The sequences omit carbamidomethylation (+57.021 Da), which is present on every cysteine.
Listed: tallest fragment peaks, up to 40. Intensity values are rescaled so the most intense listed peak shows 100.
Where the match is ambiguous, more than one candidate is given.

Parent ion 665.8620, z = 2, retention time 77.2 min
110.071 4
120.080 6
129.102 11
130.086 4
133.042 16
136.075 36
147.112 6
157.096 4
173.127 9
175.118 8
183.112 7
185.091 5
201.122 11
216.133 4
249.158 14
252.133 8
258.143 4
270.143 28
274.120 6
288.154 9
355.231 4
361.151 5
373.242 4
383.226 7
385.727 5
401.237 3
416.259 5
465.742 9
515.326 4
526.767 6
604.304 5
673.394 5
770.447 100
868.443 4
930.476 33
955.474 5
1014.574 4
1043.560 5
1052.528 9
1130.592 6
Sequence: LSSLCPSAVLQR
Probability correct: 99%
PTMs: only the fixed ones
Explained intensity: 69%
Backbone bonds with an ion: 8 of 11
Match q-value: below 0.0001
Protein match: Cullin-associated and neddylation-dissociated 1 (CAND1, A0A671W972)
Location: 1146-1157
Marked peaks: 133.042: Imm-C(cam), 157.096: int(PS-CO), 173.127: a2, 175.118: y1, 183.112: b2-H2O, 185.091: int(PS), 201.122: b2, 258.143: int(SAV), 270.143: b3-H2O, 274.120: int(LC), 288.154: b3, 361.151: int(SLC), 373.242: a4, 383.226: b4-H2O, 385.727: y7++, 401.237: b4, 416.259: y3, 465.742: y8++, 515.326: y4, 673.394: y6, 770.447: y7, 930.476: y8, 1043.560: y9, 1130.592: y10

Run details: The sample was prepared from Sparus aurata. Sample details: material: skin mucus; treatment: hypoxia. Proteolysis was carried out with trypsin. For these measurements the instrument was Q Exactive.